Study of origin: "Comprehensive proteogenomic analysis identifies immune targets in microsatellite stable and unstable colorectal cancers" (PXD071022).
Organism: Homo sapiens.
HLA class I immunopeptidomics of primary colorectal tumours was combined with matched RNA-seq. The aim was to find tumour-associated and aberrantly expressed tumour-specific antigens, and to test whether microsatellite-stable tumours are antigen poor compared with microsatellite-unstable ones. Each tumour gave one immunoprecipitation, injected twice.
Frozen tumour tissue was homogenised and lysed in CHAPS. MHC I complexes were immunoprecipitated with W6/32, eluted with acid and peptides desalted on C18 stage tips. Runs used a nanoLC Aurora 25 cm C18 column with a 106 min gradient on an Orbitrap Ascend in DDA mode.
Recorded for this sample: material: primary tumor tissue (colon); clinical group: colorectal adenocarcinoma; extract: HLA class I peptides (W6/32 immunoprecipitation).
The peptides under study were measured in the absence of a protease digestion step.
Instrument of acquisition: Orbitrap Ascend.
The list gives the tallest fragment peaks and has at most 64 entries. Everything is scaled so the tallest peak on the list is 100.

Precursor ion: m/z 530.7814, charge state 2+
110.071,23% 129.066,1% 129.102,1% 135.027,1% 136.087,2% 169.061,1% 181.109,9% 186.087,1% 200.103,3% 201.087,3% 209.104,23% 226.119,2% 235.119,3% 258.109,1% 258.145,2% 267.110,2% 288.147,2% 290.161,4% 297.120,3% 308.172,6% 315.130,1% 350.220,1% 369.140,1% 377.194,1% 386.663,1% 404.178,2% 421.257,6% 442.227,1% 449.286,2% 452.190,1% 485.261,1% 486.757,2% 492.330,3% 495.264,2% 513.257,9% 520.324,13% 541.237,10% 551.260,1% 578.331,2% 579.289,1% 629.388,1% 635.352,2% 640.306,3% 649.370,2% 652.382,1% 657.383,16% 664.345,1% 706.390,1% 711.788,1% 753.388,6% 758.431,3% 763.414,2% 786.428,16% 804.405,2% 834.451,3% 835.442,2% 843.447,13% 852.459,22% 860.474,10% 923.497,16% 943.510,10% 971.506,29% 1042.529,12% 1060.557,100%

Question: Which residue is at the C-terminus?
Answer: Alanine, A.

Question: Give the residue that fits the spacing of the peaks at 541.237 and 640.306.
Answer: That is a gap of 99.069, so it matches valine (V) (residue mass 99.068).

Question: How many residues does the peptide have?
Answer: Its length is 10 residues.

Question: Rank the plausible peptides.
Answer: HAVLVHEGQA (prob. 99%)

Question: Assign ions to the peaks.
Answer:
- 404.178: y4
- 541.237: y5
- 640.306: y6
- 753.388: y7
- 377.194: y7++
- 852.459: y8
- 923.497: y9
- 209.104: b2
- 308.172: b3
- 421.257: b4
- 520.324: b5
- 657.383: b6
- 786.428: b7
- 843.447: b8
- 971.506: b9
- 200.103: y2-H2O
- 201.087: y2-NH3
- 258.109: y3-NH3
- 834.451: y8-H2O
- 290.161: b3-H2O
- 181.109: a2
- 492.330: a5
- 629.388: a6
- 758.431: a7
- 943.510: a9
- 1060.557: parent
- 186.087: int GQ
- 267.110: int HE
- 297.120: int EGQ-H2O
- 315.130: int EGQ
- 350.220: int LVH
- 449.286: int VLVH
- 452.190: int HEGQ
- 110.071: imm. H

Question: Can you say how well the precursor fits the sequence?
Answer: By calculation the m/z is 530.7803, which means an error of +2.0 ppm.